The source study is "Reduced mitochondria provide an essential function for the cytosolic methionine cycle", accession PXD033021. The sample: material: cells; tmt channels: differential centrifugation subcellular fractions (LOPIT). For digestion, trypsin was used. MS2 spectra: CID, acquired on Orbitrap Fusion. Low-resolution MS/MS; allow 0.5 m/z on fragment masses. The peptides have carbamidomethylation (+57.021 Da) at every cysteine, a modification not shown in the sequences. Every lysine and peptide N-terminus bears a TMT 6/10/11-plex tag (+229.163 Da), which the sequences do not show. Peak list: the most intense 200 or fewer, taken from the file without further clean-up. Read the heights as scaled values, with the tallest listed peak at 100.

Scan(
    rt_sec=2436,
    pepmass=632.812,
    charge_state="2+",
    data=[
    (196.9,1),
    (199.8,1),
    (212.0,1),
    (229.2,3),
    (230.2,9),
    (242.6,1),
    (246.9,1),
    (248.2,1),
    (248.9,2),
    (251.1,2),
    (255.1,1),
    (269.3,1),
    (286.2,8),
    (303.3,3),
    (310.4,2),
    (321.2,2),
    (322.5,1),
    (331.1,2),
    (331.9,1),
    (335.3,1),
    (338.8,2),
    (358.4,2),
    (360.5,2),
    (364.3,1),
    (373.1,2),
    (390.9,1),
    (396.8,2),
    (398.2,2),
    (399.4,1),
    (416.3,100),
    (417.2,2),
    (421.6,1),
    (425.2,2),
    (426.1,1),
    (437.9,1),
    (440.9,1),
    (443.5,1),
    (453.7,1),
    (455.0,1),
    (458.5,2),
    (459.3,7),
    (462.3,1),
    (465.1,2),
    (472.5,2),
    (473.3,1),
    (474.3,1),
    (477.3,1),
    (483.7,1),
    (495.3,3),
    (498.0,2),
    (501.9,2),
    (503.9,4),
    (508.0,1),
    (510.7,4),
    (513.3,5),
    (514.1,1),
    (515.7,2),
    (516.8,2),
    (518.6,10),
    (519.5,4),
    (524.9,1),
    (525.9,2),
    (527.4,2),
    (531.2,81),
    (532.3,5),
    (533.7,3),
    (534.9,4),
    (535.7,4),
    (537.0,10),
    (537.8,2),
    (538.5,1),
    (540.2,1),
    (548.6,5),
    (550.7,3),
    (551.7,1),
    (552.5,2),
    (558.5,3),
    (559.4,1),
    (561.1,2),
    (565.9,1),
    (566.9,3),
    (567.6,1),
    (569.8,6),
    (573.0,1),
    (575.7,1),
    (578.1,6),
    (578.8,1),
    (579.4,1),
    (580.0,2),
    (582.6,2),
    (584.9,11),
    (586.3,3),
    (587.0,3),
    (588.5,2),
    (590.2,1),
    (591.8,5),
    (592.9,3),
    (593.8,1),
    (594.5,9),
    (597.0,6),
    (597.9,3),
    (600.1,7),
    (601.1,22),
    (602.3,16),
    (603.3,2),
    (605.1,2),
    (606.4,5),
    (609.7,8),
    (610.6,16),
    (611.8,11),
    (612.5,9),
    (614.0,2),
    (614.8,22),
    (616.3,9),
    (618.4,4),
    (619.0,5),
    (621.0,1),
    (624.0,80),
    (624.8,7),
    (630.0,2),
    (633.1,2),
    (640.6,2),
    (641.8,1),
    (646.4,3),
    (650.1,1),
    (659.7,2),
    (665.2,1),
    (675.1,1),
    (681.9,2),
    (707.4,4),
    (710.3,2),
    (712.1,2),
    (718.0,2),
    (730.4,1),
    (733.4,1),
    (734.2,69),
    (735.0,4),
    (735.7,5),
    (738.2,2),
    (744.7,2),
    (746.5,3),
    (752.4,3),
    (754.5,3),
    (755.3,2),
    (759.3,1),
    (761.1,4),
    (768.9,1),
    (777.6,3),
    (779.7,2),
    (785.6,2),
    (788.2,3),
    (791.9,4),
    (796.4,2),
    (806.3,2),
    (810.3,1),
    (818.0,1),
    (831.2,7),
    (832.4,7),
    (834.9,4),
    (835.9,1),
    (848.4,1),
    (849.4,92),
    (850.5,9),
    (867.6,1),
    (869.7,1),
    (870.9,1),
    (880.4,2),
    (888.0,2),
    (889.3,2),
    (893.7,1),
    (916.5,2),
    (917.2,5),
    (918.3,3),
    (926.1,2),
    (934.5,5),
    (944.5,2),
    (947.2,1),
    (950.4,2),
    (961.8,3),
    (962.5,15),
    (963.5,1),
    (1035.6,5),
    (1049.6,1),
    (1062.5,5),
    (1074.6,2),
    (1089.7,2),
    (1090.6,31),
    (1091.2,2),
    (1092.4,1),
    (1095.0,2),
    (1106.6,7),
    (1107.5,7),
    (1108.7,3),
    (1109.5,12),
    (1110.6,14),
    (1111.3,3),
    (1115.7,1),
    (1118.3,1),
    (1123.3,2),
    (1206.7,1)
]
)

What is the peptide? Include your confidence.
{"TQCDDLQR": "confident, 99%"}

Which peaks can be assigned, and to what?
mz,ion
286.2,y2-NH3
331.1,b1
416.3,y3
417.2,y3 isotope
459.3,b2
513.3,y4-H2O
531.2,y4
532.3,y4 isotope
601.1,b3-H2O
624.0,p-H2O++
646.4,y5
734.2,b4
806.3,y6
832.4,b5-NH3
849.4,b5
850.5,b5 isotope
944.5,b6-H2O
962.5,b6
963.5,b6 isotope
1090.6,b7

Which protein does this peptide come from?
Uncharacterized protein (PAPYR_629, A0ABQ8UZ27), residues 549 to 556.

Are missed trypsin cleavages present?
There are none.

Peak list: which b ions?
b1, b2, b4, b5, b6 and b7.